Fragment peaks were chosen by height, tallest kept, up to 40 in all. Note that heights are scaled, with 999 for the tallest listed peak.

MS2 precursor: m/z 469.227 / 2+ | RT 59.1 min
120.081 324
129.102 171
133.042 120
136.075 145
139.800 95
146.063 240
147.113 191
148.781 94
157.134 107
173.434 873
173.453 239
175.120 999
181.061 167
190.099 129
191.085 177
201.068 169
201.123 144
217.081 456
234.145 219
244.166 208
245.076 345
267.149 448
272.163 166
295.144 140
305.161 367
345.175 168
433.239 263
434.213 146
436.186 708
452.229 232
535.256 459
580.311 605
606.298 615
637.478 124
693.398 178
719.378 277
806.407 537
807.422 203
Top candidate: MSLAVC[Carbamidomethyl]EK
Estimated confidence: 0.99
Formula: C38H68N10O13S2; Explained intensity: 32%; Bond coverage: 6 of 7; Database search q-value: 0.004
Labelled peaks: y1-H2O 129.102, Imm-C(cam) 133.042, y1 147.113, a2 191.085, b2-H2O 201.068, int SLA 272.163, y3 436.186, y4 535.256, y5 606.298, y6 719.378, y7 806.407

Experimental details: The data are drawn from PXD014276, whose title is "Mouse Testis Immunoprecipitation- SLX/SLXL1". Species of origin: Mus musculus. Immunoprecipitation of SLX/SLXL1 from mouse testis lysate followed by mass spectrometry. Testes from wild type, Slx knockout, Slxl1 knockout and double knockout males were compared to identify interacting proteins. Sample conditions: material: testis lysate; treatment: SLX/SLXL1 antibody immunoprecipitation. Cleaved with trypsin. Fragmentation type: HCD.